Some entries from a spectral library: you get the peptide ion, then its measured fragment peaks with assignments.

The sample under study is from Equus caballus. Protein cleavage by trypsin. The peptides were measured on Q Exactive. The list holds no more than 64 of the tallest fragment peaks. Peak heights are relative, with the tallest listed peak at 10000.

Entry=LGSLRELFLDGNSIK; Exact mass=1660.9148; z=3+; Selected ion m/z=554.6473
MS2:
103.055,595
110.072,2435
114.092,401
120.081,10000 <F immonium>
127.087,4285
129.102,3501 <y1-H2O>
130.086,2456 <y1-NH3>
136.076,1801
141.102,459
143.118,1029 <a2>
147.113,3982 <y1>
170.096,559
171.113,1481 <b2>
172.072,521 <int. GN>
173.129,1263 <int. SL-CO>
180.077,1449
197.129,399
201.124,655 <int. SL>
202.082,506 <int. NS>
203.139,1331
229.118,526 <int. LD>
233.165,1055 <int. LF-CO>
234.145,667
235.144,678
237.135,438
241.093,746 <int. GNS-H2O>
243.117,739
259.104,869 <int. GNS>
260.197,1299 <y2>
261.160,454 <int. LF>
263.139,497
287.099,602 <int. DGN>
300.192,784
314.692,458
324.171,654
347.229,1199 <y3>
356.121,1372
362.230,430
371.235,1658
374.130,1030 <int. DGNS>
384.203,842
428.261,678
442.193,566
444.769,631
469.205,610
518.294,2517 <y5>
543.287,732
628.379,1508 <a6>
633.321,2935 <y6>
656.373,2485 <b6>
741.462,1198 <a7>
746.407,2230 <y7>
769.457,2001 <b7>
774.924,1466 <y14 2+>
803.443,940
888.531,1923 <a8>
893.468,464 <y8>
916.526,2404 <b8>
974.527,421
1031.553,1442
1088.577,414
1261.651,512
1271.636,409
1289.654,425
Conf.: 0.99